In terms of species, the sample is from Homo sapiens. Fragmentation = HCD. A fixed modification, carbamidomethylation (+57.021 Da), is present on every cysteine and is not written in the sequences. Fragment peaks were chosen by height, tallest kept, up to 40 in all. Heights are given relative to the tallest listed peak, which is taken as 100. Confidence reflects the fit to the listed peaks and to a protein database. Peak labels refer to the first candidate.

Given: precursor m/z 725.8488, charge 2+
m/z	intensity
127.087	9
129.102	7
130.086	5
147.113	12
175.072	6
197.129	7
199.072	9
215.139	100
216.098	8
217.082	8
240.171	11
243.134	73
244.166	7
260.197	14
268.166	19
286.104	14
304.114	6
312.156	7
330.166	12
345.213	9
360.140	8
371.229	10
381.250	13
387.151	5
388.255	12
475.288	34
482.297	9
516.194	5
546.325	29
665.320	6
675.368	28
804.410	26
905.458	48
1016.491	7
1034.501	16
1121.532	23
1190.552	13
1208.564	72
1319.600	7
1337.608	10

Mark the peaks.
215.139: a2
243.134: b2
1208.564: y11
905.458: y8
475.288: y4
546.325: y5
675.368: y6
804.410: y7
1121.532: y10
1034.501: y9
260.197: y2
286.104: ESS-H2O internal
1190.552: y11-H2O
147.113: y1
388.255: y3
330.166: b3
1337.608: y12
371.229: y3-NH3
199.072: ES-H2O internal
216.098: SQ internal
360.140: ETE internal
217.082: ES internal
129.102: y1-H2O
1016.491: y9-H2O
312.156: b3-H2O
1319.600: y12-H2O
175.072: SS internal
304.114: ESS internal
130.086: y1-NH3

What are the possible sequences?
LESSETEEASQLK [99%]

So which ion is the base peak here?
The peak at m/z 215.139 is a2: the first 2 residues (LE), charge 1+, minus CO.